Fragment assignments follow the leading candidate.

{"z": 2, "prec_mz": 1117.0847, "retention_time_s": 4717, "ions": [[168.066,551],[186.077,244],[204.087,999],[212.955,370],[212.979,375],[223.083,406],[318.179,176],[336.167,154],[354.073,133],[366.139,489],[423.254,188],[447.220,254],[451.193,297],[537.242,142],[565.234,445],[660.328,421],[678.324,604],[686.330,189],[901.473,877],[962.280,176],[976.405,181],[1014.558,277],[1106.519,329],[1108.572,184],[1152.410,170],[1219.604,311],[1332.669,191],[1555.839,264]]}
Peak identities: 318.179 -> y3 | 447.220 -> y4 | 660.328 -> y6 | 901.473 -> y9 | 1014.558 -> y10 | 1555.839 -> y15 | 223.083 -> b2 | 336.167 -> b3 | 451.193 -> b4 | 565.234 -> b5 | 678.324 -> b6 | 1106.519 -> b10 | 1219.604 -> b11 | 976.405 -> b9-NH3 | 537.242 -> a5 | 1108.572 -> precursor-NH3²⁺
Call: (fo)-GHLDNISNNLLIGAINVENGK
Assignment confidence: probable
Formula: C95H157N29O33
Calculated monoisotopic mass: 2232.1499 Da
Explained intensity: 57%
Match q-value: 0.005
Species: Bos taurus
Precursor neutral mass: 2232.155 Da
Order not fixed by the main ion series: G1-H2, S7-L10, G13-I15, N16-V17, N19-K21

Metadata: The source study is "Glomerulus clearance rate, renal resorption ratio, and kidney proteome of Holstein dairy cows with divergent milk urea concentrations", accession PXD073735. Sample from Bos taurus. Conditions of this sample: strain: German Holstein; material: kidney cortex and medulla; medium: total mixed ration, 15% crude protein. Digestion protease: trypsin. For these measurements the instrument was Q Exactive HF.